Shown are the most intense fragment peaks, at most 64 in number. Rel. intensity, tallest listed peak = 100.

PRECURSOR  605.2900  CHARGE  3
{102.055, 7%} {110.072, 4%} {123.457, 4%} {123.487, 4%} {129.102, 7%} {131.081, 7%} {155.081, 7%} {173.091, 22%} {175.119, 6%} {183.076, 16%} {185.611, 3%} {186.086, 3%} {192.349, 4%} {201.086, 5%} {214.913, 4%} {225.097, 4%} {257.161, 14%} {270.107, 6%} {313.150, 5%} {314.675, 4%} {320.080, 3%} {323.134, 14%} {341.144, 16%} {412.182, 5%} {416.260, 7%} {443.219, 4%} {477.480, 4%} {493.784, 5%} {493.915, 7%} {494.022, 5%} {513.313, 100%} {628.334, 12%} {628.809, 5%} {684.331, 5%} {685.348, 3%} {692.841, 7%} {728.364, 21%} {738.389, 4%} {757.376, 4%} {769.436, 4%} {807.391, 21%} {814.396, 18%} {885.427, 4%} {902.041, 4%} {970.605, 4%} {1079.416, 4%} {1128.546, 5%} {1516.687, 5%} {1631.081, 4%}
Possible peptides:
- EASAAQKENAGEDPGLAR (0.99)
Calculated monoisotopic mass: 1812.8602 Da
Error: -6.6 ppm
Backbone bonds with an ion: 12 of 17
From protein: Dermcidin (DCD, P81605)
Protein's organism: Homo sapiens
Order taken from the database: E1-A2, S3-A4, E8-N9, G15-A17
Interpreted peaks: 102.06 -> a1+; 155.08 -> int(PG); 173.09 -> a2+; 175.12 -> y1+; 183.08 -> b2-H2O+; 186.09 -> int(NA); 201.09 -> b2+; 257.16 -> y5++; 270.11 -> b3-H2O+; 314.68 -> y6++; 341.14 -> b4-H2O+; 412.18 -> b5-H2O+; 416.26 -> y4+; 443.22 -> y9++; 513.31 -> y5+; 628.33 -> y6+; 628.81 -> y12++; 684.33 -> y13-NH3++; 692.84 -> y13++; 728.36 -> y14++; 757.38 -> y7+; 807.39 -> y16++; 814.40 -> y8+; 885.43 -> y9+; 1128.55 -> y11+

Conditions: The analysed material came from Homo sapiens. The study asks which proteins released by acute myeloid leukemia blasts, either as soluble secreted factors or in extracellular vesicles such as exosomes, might mediate apoptosis resistance as measured by the Anti-Apoptotic Index. This part holds 10 runs in two series (A and B, five each). Secretome and extracellular vesicle proteins from AML blast cultures were analysed by LC-MS/MS on a Q Exactive. Conditions of this sample: clinical group: acute myeloid leukemia; method: Q Exactive LC-MS/MS. Fragmentation technique: HCD.